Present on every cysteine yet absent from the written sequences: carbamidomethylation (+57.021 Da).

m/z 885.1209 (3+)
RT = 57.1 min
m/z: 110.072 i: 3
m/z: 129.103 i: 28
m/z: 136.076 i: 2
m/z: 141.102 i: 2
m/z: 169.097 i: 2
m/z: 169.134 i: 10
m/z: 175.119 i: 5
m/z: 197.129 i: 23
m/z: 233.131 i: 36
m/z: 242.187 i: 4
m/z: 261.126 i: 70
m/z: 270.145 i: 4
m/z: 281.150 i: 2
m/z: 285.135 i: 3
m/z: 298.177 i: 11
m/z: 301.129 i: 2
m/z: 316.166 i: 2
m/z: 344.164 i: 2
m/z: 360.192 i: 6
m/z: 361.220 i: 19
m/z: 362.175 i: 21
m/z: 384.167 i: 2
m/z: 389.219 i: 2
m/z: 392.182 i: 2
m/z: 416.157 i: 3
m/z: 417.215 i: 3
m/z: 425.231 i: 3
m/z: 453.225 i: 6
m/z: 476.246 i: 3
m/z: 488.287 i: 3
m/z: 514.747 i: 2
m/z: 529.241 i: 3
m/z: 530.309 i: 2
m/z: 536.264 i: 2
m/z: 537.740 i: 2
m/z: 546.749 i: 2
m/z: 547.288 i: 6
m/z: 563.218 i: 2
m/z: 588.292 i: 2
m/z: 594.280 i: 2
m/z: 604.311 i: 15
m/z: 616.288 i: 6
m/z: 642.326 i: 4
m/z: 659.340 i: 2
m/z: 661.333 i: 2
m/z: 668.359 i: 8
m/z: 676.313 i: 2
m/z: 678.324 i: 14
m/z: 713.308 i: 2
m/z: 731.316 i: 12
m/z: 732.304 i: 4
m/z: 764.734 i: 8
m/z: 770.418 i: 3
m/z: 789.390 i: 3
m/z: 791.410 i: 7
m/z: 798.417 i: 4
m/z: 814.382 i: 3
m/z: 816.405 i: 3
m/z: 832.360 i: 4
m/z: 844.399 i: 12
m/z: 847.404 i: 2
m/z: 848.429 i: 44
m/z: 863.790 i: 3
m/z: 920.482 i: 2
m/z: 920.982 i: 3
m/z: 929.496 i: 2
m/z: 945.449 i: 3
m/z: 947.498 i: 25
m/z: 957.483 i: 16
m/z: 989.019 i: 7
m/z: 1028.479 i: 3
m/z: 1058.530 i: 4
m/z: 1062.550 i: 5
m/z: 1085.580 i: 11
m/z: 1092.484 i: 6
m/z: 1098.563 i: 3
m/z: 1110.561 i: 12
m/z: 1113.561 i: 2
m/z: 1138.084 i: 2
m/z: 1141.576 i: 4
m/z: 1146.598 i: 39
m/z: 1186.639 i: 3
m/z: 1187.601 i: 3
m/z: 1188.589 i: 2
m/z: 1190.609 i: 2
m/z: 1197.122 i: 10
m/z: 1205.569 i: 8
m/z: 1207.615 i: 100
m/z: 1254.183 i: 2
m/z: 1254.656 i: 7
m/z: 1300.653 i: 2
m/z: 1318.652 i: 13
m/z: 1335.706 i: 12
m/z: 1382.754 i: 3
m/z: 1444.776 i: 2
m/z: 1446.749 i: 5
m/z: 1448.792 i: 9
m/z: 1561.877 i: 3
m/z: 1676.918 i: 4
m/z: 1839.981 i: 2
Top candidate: M[+15.9949]LTPAFHYDILKPYVGLMADSVR (firm)
Chemical formula: C122H189N29O33S2
Mass error: -1.3 ppm
Protein match: Cytochrome P450 4A11 (CYP4A11, Q02928)
Position in protein: 145-167
Organism: Homo sapiens
Measured neutral mass: 2652.341 Da
Residues the ladder does not order: M1-L2, P4-A5, S21-V22
Peak annotations:
imm(H)	110.072
imm(Y)	136.076
internal PA-CO	141.102
internal PA	169.097
y1	175.119
b2-CH4SO	197.129
a2	233.131
internal LK	242.187
b2	261.126
internal TPA	270.145
internal FH	285.135
b3-CH4SO	298.177
internal HY	301.129
internal PAF	316.166
b3-H2O	344.164
internal PYV	360.192
y3	361.220
b3	362.175
internal KPY	389.219
internal YDI	392.182
internal HYD	416.157
internal TPAF	417.215
internal PAFH	453.225
y4	476.246
internal KPYV	488.287
internal HYDI	529.241
b9-H2O++	537.740
b9++	546.749
y5	547.288
b10-H2O++	594.280
y11++	604.311
internal PAFHY	616.288
y12++	668.359
y6	678.324
internal PAFHYD	731.316
y20+++	764.734
y7	791.410
y21+++	798.417
y8	848.429
precursor-CH4SO+++	863.790
y16++	920.482
y16++ M+1	920.982
y9-H2O	929.496
y9	947.498
y17++	989.019
b9-CH4SO	1028.479
y18++	1062.550
b9	1092.484
y10	1110.561
b10-CH4SO	1141.576
y20++	1146.598
y21++	1197.122
b10	1205.569
y11	1207.615
b11-CH4SO	1254.656
b11-H2O	1300.653
b11	1318.652
y12	1335.706
b12-CH4SO	1382.754
b12	1446.749
y13	1448.792
y14	1561.877
y15	1676.918
y16	1839.981

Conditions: The sample was taken from Homo sapiens. Cleavage enzyme: trypsin. Fragmented using HCD.